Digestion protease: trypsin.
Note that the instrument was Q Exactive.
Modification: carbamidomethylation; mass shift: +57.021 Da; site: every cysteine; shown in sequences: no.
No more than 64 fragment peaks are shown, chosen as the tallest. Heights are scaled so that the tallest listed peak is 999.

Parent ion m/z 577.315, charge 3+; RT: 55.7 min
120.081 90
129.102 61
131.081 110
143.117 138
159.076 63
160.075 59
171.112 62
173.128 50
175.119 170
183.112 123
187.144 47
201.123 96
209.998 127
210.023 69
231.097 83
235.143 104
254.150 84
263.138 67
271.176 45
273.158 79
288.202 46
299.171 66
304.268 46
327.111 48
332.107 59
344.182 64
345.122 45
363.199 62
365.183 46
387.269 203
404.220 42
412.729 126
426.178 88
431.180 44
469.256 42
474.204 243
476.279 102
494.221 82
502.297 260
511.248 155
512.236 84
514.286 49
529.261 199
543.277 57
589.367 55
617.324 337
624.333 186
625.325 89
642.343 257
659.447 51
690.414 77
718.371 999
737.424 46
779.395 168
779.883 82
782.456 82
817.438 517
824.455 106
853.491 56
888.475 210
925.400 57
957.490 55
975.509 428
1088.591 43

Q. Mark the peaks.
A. 175.12 -> y1+, 288.20 -> y2+, 387.27 -> y3+, 502.30 -> y4+, 617.32 -> y5+, 718.37 -> y6+, 817.44 -> y7+, 888.48 -> y8+, 975.51 -> y9+, 1088.59 -> y10+, 299.17 -> b3+, 529.26 -> b5+, 642.34 -> b6+, 957.49 -> y9-H2O+, 511.25 -> b5-H2O+, 512.24 -> b5-NH3+, 624.33 -> b6-H2O+, 737.42 -> b7-H2O+, 824.46 -> b8-H2O+, 271.18 -> a3+, 131.08 -> internal SA-CO, 143.12 -> internal AV-CO, 159.08 -> internal SA, 171.11 -> internal AV, 173.13 -> internal VT-CO, 183.11 -> internal VT-H2O, 201.12 -> internal VT, 231.10 -> internal TE, 332.11 -> internal TDD, 344.18 -> internal TEI

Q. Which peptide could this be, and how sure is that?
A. QAVTEILSAVTDDVLR - near certain